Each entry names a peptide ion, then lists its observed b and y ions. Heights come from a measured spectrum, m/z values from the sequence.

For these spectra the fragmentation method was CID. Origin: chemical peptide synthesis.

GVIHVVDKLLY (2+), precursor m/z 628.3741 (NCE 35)
295.165 7 y2
303.192 3 b6 2+
407.240 5 b4
408.249 2 y3
424.753 4 b8 2+
481.295 23 b9 2+
493.787 14 y8 2+
506.309 15 b5
536.344 4 y4
537.837 100 b10 2+
550.329 6 y9 2+
599.863 54 y10 2+
605.377 22 b6
651.371 4 y5
720.404 8 b7
750.440 13 y6
848.499 6 b8
849.508 10 y7
961.583 18 b9
986.567 3 y8
1074.667 5 b10

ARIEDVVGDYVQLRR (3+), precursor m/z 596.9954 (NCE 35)
175.119 3 y1
228.146 2 b2
235.640 3 b4 2+
286.685 1 y4 2+
336.219 2 y5 2+
417.751 100 y6 2+
444.304 2 y3
470.272 4 b4
475.264 2 y7 2+
503.775 2 y8 2+
553.309 5 y9 2+
559.777 1 b10 2+
572.363 4 y4
585.299 31 b5
602.844 6 y10 2+
660.357 15 y11 2+
671.431 1 y5
684.367 9 b6
724.878 9 y12 2+
781.420 25 y13 2+
783.436 5 b7
807.934 27 b14 2+
834.494 2 y6
840.457 2 b8
955.484 40 b9
1118.548 3 b10

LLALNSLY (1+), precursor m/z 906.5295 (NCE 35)
298.213 8 b3
382.197 2 y3
411.297 12 b4
496.240 12 y4
525.340 16 b5
609.324 20 y5
612.372 80 b6
680.361 42 y6
725.456 100 b7

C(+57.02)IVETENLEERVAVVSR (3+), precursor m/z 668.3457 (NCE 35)
274.122 7 b2
373.190 4 b3
458.272 3 y8 2+
460.288 2 y4
502.233 2 b4
522.793 2 y9 2+
531.325 2 y5
579.336 1 y10 2+
636.357 4 y11 2+
700.878 4 y12 2+
736.856 1 b12 2+
751.402 18 y13 2+
772.375 1 b13 2+
815.923 18 y14 2+
865.458 100 y15 2+
922.000 2 y16 2+

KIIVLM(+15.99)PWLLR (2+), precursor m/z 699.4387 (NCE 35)
242.186 6 b2
288.203 6 y2
355.270 13 b3
401.287 3 y3
406.259 3 b7 2+
416.231 6 y6 2+
454.339 16 b4
472.773 6 y7 2+
522.307 13 y8 2+
555.841 6 b9 2+
567.423 26 b5
578.849 10 y9 2+
587.366 6 y4
612.383 6 b10 2+
635.391 13 y10 2+
684.419 100 y5
714.458 16 b6
811.511 3 b7
831.455 52 y6
944.539 58 y7
997.590 3 b8
1043.607 42 y8
1110.674 6 b9
1156.691 55 y9
1223.758 10 b10
1269.775 26 y10

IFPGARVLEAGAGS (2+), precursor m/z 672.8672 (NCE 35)
261.160 2 b2
291.130 1 y4
362.167 3 y5
491.210 6 y6
492.287 2 b9 2+
542.791 100 y12 2+
556.317 3 b11 2+
591.835 17 b12 2+
604.294 1 y7
616.325 8 y13 2+
620.346 21 b13 2+
642.372 1 b6
741.441 2 b7
854.525 10 b8
859.463 1 y9
983.567 8 b9
1054.604 5 b10
1084.575 13 y12
1111.626 2 b11